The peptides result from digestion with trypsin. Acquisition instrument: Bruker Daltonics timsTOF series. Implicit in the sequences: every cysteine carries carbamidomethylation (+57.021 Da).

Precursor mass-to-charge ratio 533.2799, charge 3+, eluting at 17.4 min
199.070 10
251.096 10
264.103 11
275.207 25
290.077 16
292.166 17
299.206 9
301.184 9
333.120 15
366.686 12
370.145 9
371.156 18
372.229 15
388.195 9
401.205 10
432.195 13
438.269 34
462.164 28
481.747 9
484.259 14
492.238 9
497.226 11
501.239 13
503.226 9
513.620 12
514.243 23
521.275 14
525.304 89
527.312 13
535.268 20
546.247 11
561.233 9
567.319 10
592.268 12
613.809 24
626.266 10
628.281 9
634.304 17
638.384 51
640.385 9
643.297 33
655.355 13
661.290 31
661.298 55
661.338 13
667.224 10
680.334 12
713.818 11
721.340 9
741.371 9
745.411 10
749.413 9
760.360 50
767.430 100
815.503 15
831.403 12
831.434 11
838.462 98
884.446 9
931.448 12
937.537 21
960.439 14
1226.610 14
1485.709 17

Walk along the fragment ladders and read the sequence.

Taking the precursor at m/z 533.2799 with its charge of 3+, we get a neutral mass of 1596.818 Da.

y-ion series, C-terminus onward, starting at 19.018 (water plus a proton):
y2 275.207: +256.189 = a mass that would fit K + K
y3 438.269: +163.062 = Y
y4 525.304: +87.035 = S
y5 638.384: +113.080 = L/I
y6 767.430: +129.046 = E
y7 838.462: +71.032 = A
y8 937.537: +99.075 = V
y10 1226.610: +289.073 = a mass that would fit C(+57.02) + E
The whole peptide (MH+) lies 371.22 above the last y ion, matching an unread stretch

From a start of one proton (1.007), the b ions read from the N-terminal end:
b? 301.184: +300.177 = an unread stretch
b? 372.229: +71.045 = A
b? 661.298: +289.069 = a mass that would fit C(+57.02) + E
b? 760.360: +99.062 = V
b? 831.403: +71.043 = A
b? 960.439: +129.036 = E

Partial sequence: (300.177 Da)A(289.069 Da)VAELSY(256.189 Da). L stands for leucine or isoleucine, which have the same mass.

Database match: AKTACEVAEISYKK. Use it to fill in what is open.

Gap 300.177 -> AKT (300.180)
Gap 289.069 -> C[+57.0215]E (289.073)
Gap 256.189 -> KK (256.190)
The peptide's calculated mass is 1596.818 Da.

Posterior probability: 99%
Peaks accounted for: 767.430 is y6, 838.462 is y7, 525.304 is y4, 661.298 is b6, 638.384 is y5, 760.360 is b7, 438.269 is y3, 643.297 is b6-H2O, 462.164 is internal TACE, 275.207 is y2, 613.809 is y10++, 514.243 is b5-H2O, 937.537 is y8, 292.166 is internal YK, 333.120 is internal TAC, 372.229 is b4, 960.439 is b9, 1226.610 is y10, 831.403 is b8, 401.205 is internal AEIS, 749.413 is y6-H2O, 301.184 is b3